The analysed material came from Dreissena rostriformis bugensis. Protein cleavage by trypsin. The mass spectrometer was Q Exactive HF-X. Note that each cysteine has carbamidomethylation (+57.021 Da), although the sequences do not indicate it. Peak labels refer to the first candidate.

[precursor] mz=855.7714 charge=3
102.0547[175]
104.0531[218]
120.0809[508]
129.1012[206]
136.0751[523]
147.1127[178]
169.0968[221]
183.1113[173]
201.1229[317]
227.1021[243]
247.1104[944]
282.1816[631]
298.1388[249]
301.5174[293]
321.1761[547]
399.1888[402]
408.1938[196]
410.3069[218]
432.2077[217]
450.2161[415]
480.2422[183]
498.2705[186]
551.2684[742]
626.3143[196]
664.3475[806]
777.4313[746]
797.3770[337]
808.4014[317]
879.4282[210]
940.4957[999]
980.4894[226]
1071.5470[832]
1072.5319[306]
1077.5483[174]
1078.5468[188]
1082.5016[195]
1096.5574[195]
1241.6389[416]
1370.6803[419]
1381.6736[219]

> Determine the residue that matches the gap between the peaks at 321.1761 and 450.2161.
Between the peaks lies a gap of 129.0400, matching glutamate (E), for which the residue mass is 129.0426.

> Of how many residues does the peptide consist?
The peptide has 24 residues.

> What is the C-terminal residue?
Lysine, K.

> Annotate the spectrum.
147.11 = y1 +K; 321.18 = y3 +SS; 450.22 = y4 +E; 551.27 = y5 +T; 664.35 = y6 +L; 777.43 = y7 +L; 940.50 = y8 +Y; 1071.55 = y9 +M; 1241.64 = y11 +GL; 1370.68 = y12 +E; 201.12 = b2 +LS; 1096.56 = b11; 1381.67 = b14 +VEG; 129.10 = y1-H2O; 432.21 = y4-H2O; 183.11 = b2-H2O; 282.18 = b3-H2O; 1078.55 = b11-H2O; 169.10 = int. PA; 298.14 = int. PAE; 399.19 = int. PAET; 408.19 = int. LMY; 626.31 = int. PAETVQ; 102.05 = Imm-E; 104.05 = Imm-M; 136.08 = Imm-Y

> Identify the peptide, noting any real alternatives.
LSVPAETVQNGVEGLMYLLTESSK
Probability: 99%